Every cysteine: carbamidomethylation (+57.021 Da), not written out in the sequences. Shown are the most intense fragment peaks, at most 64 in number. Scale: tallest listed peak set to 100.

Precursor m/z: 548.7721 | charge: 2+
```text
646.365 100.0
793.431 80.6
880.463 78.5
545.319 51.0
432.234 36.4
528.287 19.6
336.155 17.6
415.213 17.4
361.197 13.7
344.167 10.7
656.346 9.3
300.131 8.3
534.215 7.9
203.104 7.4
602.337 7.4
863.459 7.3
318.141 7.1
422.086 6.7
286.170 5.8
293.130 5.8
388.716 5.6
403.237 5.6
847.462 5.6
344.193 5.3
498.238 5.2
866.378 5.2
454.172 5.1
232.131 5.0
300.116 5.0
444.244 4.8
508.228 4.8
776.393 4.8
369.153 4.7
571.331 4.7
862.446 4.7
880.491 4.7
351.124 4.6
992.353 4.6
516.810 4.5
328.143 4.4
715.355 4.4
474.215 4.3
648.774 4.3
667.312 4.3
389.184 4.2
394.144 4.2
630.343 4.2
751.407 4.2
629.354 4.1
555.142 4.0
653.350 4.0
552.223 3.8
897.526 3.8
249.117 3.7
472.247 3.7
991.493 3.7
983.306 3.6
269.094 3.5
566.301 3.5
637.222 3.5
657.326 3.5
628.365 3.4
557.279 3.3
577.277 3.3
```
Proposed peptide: DTSFTLAWR
Confidence: secure, 99%
Alternatives: none found
Mods: none; Elemental formula: C50H73N13O15; Monoisotopic mass: 1095.5349 Da; Cleavages seen: 6 of 8; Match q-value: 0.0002; Source protein: Fibronectin (LOC113044581, A0A6P6JME4); Position in protein: 1933-1941; Order not fixed by the main ion series: D1-T2, W8-R9
Peak labels: [(318.141, "internal TSF-H2O"), (336.155, "internal TSF"), (344.167, "y2-NH3"), (361.197, "y2"), (432.234, "y3"), (528.287, "y4-NH3"), (534.215, "b5-H2O"), (545.319, "y4"), (552.223, "b5"), (646.365, "y5"), (793.431, "y6"), (862.446, "y7-H2O"), (880.463, "y7")]

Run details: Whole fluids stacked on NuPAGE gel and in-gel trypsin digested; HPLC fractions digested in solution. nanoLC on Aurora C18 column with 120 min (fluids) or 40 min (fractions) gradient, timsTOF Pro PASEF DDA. The proteins underwent trypsin digestion. The peptides were measured on timsTOF Pro.